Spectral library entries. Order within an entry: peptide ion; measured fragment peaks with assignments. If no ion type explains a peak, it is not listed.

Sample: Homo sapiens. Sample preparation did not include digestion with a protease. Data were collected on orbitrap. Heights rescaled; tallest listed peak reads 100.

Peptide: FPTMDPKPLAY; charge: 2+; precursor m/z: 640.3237
120.0808 99 immonium F
136.0757 100 immonium Y
171.1118 7 int PT-CO
182.0813 60 y1
183.1489 23 int PL-CO
199.1073 14 int PT
211.1440 25 int PL
217.1334 35 a2
226.1544 34 int PK
245.1274 23 b2
253.1167 22 y2
282.1816 12 int PLA
341.1828 9 int DPK
346.1720 7 b3
445.1739 28 int PTMD
463.2556 47 y4
507.3275 25 int PKPLA
566.7883 8 y10++
592.2415 29 b5
688.4031 99 y6
1035.4976 13 y9
ID confidence: high, 99%

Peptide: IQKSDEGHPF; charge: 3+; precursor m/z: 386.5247
84.0452 5 immonium E-H2O
84.0811 16 immonium K-NH3
86.0970 100 immonium L/I
101.0712 3 immonium Q
102.0552 3 immonium E
110.0715 18 immonium H
120.0807 12 immonium F
166.0860 4 y1
195.0877 2 int GH
263.1387 67 y2
324.1299 4 int EGH
439.1539 2 int DEGH
457.2175 3 y4
458.7104 3 y8++
513.7343 11 y9-H2O++
514.2263 8 y9-NH3++
568.2457 2 y5-H2O
586.2639 4 y5
701.2872 2 y6
788.3170 16 y7
ID confidence: high, 99%

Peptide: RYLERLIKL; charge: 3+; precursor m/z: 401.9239
84.0796 15 immonium K-NH3
86.0968 83 immonium L/I
102.0552 2 immonium E
112.0869 2 immonium R-NH3
132.1016 24 y1
136.0757 15 immonium Y
243.1711 1 y2-NH3
260.1958 3 y2
292.1761 1 a2
320.1713 4 b2
351.1884 1 b5-NH3++
395.9208 4 p-H2O+++
433.2560 5 b3
562.2950 7 b4
625.4318 1 y5-NH3
701.3725 4 b5-NH3
718.3979 50 b5
753.4902 2 y6-H2O
803.4906 39 a6
814.4612 5 b6-NH3
831.4849 30 b6
927.5428 5 b7-NH3
944.5668 39 b7
1055.6387 18 b8-NH3
1072.6564 100 b8
ID confidence: high, 99%

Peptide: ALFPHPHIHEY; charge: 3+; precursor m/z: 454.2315
110.0713 59 immonium H
120.0807 66 immonium F
136.0755 53 immonium Y
157.1335 87 a2
182.0813 24 y1
185.1282 25 b2
293.1133 17 y2-H2O
348.2017 6 int PHI
382.1876 11 int FPH
398.1918 6 y6++
448.1790 35 y3
466.7224 17 y7++
485.2623 13 int HPHI
515.2469 6 y8++
561.2670 9 y4
614.3030 19 int PHIHE
698.3215 16 y5
777.3771 15 y6-H2O
795.3767 100 y6
914.4350 17 y7-H2O
ID confidence: high, 99%

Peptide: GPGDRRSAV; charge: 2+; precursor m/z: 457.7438
70.0657 3 immonium P
72.0816 2 immonium V
118.0865 1 y1
127.0864 3 a2
155.0814 1 b2
399.2045 2 b8++
448.7398 3 p-H2O++
588.3566 13 y5
639.3306 1 b6
726.3627 1 b7
743.3754 3 y7-NH3
780.3735 3 b8-NH3
840.4317 3 y8-NH3
914.4783 100 p
ID confidence: high, 99%